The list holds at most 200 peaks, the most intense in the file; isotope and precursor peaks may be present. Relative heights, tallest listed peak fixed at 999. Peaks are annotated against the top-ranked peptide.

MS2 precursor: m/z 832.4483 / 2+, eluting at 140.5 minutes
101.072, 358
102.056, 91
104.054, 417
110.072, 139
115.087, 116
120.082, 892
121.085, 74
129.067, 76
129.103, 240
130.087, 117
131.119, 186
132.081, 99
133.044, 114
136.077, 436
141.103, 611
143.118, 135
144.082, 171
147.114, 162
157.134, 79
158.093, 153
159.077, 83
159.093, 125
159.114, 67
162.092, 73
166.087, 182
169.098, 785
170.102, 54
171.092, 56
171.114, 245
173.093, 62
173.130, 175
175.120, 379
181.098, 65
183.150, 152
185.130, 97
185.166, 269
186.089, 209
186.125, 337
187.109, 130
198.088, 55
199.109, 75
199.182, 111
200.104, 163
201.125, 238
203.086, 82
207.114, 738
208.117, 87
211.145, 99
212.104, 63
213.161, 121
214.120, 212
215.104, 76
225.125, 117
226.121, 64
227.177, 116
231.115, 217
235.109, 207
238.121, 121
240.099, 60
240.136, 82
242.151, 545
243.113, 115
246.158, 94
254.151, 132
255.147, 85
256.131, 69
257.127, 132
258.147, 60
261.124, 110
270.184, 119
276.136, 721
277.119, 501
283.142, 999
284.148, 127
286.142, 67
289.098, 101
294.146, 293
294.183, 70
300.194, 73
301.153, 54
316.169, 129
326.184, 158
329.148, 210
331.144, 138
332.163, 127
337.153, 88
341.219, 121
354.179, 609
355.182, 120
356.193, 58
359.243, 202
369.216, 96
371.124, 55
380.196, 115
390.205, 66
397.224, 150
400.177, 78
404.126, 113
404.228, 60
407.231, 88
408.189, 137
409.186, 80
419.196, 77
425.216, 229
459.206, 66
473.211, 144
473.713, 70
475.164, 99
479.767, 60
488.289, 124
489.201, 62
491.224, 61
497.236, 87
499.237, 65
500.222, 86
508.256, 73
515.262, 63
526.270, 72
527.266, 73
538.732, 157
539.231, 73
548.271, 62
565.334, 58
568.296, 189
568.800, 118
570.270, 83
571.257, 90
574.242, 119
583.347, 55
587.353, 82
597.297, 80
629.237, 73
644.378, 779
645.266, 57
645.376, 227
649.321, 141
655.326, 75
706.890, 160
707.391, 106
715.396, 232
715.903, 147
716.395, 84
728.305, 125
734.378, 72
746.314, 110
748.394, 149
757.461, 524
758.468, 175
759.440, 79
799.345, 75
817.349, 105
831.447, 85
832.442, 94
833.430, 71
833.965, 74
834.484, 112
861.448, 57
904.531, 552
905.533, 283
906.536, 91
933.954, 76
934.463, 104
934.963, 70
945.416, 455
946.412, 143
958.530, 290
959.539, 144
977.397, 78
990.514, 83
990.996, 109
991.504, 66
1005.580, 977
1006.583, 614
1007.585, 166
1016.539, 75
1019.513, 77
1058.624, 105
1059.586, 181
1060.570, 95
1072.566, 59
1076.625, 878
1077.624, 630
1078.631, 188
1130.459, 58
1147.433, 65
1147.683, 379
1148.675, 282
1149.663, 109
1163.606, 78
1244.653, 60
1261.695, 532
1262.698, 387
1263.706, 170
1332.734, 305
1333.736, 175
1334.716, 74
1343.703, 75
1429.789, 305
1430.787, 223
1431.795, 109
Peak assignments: imm E (102.06); imm F (120.08); imm F M+1 (121.09); y1-NH3 (158.09); y1 (175.12); a2 (207.11); a2 M+1 (208.12); b2 (235.11); y2 (246.16); int ANA (257.13); int LGV (270.18); int PAN (283.14); int PAN M+1 (284.15); int GVE (286.14); int FPA (316.17); b3 (332.16); int PANA (354.18); int PANA M+1 (355.18); y3 (359.24); int PANAA (425.22); y4 (488.29); b5-H2O (499.24); b5-NH3 (500.22); int PANAAT (526.27); b6-H2O (570.27); b6-NH3 (571.26); y5 (587.35); y6 (644.38); y6 M+1 (645.38); y14-NH3 2+ (706.89); y14-NH3 2+ M+1 (707.39); y14 2+ (715.40); y14 2+ M+1 (715.90); y7 (757.46); y7 M+1 (758.47); y8 (904.53); y8 M+1 (905.53); y8 M+2 (906.54); y9 (1005.58); y9 M+1 (1006.58); y9 M+2 (1007.59); y10-NH3 (1059.59); y10 (1076.63); y10 M+1 (1077.62); y10 M+2 (1078.63); y12 (1261.70); y12 M+1 (1262.70); y12 M+2 (1263.71); y13 (1332.73); y13 M+1 (1333.74); y14 (1429.79); y14 M+1 (1430.79); y14 M+2 (1431.80)
Proposed peptides:
1) SFPANAATFLGVELAR (99%)
Modifications: none | Chemical formula: C76H118N20O22 | Bonds covered: 13 of 15 | Protein match: Mitochondrial thiamine pyrophosphate carrier 1 (CRC1, Q5A967) | Protein positions: 262-277 | Organism: Candida albicans | Order not shown by the fragments: S1-F2, N5-A6

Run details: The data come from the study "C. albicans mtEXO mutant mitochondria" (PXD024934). The sample under study is from Candida albicans. Conditions of this sample: material: isolated mitochondria; extract: FASP trypsin digest. Proteolysis was carried out with trypsin. Note that the data were acquired on LTQ Orbitrap Elite with HCD fragmentation.